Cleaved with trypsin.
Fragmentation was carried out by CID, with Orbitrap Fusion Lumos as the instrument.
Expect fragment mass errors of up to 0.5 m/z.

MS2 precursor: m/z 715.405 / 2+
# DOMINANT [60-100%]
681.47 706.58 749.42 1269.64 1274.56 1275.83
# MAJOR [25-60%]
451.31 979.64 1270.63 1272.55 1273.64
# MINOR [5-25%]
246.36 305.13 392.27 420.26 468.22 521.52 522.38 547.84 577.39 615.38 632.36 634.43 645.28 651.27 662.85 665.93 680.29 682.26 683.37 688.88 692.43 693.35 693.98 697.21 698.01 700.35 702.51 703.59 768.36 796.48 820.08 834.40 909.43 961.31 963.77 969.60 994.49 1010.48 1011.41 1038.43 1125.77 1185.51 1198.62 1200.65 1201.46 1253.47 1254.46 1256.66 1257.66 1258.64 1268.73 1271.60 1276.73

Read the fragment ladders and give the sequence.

The neutral mass of the precursor (m/z 715.405, 2+) is 1428.795 Da.

y-ion series, C-terminus onward, starting at 19.018 (water plus a proton):
y1 451.31: +432.29 = K(+304.21)
y3 681.47: +230.16 = a gap, perhaps D + D, or E + T, or M + V
y4 796.48: +115.01 = D
y5 909.43: +112.95 = L/I
Last y ion to whole peptide (MH+): 520.37 = a gap, perhaps D + T, or E + S, after taking off the terminal +304.21

The b ladder begins at 1.007 (a proton) and is read from the N-terminus:
b1 392.27: +391.26 = S with the terminal +304.21
b3 634.43: +242.16 = a gap, perhaps E + L/I, or N + Q
b4 749.42: +114.99 = D
b6 979.64: +230.22 = a gap, perhaps D + D, or E + T, or M + V
What remains between the final b ion and the whole peptide (MH+, less water)? 432.15 = K(+304.21)

Between the cleavages of b 392.27 and y 909.43, by the precursor mass: 129.11 = E

So far the sequence reads (tmtpro)-SELD<gap 230.22>K(tmtpro), with masses in place of the unread parts. Read L as L or I.

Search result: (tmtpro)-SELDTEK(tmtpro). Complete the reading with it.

230.22: TE, 230.090 by calculation
The whole peptide comes to 1428.796 Da, against 1428.795 measured.

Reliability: almost certain, 98%
Explained peaks: b1 (392.27), y1 (451.31), b3 (634.43), y3 (681.47), p-H2O^2+ (706.58), b4 (749.42), y4 (796.48), y5 (909.43), b6 (979.64)